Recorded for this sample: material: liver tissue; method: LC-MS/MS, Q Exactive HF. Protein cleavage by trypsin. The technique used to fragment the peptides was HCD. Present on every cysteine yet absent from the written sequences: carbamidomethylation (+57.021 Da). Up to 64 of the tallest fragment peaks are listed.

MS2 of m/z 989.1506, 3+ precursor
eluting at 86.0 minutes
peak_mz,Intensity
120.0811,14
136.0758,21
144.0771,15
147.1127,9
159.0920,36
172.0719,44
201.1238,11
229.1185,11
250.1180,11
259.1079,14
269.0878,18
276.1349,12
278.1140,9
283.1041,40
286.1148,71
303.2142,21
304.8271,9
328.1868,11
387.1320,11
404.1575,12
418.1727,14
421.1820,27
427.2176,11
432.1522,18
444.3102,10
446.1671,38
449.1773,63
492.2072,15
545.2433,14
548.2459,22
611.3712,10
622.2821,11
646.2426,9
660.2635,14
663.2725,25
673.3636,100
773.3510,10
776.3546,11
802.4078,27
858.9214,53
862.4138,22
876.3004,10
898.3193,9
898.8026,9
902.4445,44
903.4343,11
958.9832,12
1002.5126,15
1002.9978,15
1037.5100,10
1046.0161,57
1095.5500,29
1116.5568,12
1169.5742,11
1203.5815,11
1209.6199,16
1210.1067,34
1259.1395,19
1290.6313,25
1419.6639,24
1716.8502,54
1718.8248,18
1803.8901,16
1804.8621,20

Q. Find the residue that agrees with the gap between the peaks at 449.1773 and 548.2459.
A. The match is valine (V): gap 99.0686, residue mass 99.0684.

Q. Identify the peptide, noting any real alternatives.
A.
  [Carbamyl]-QNYVDLVSSLSPSLESSSQVEPGTDRK - 0.99

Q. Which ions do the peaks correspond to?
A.
- 147.1127: y1
- 303.2142: y2
- 673.3636: y6
- 802.4078: y7
- 1116.5568: y10
- 1203.5815: y11
- 1290.6313: y12
- 1419.6639: y13
- 1716.8502: y16
- 858.9214: y16^2
- 1803.8901: y17
- 902.4445: y17^2
- 958.9832: y18^2
- 1002.5126: y19^2
- 1046.0161: y20^2
- 1095.5500: y21^2
- 1209.6199: y23^2
- 1259.1395: y24^2
- 172.0719: b1
- 286.1148: b2
- 449.1773: b3
- 548.2459: b4
- 663.2725: b5
- 776.3546: b6
- 1037.5100: y20-17^2
- 269.0878: b2-17
- 432.1522: b3-17
- 646.2426: b5-17
- 144.0771: a1
- 421.1820: a3
- 201.1238: int. SL
- 229.1185: int. DL
- 250.1180: int. NY-28
- 278.1140: int. NY
- 328.1868: int. VDL
- 427.2176: int. PSLE
- 492.2072: int. NYVD
- 136.0758: Imm-Y

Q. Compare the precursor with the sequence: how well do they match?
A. From the calculated m/z, 989.1510, an error of -0.4 ppm follows.

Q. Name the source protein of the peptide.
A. Enoyl-CoA delta isomerase 2 (ECI2, O75521), residues 109 to 135.

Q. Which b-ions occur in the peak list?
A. b1, b2, b3, b4, b5 and b6.

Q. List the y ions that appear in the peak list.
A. y1, y2, y6, y7, y10, y11, y12, y13, y16, y17, y18, y19, y20, y21, y23 and y24.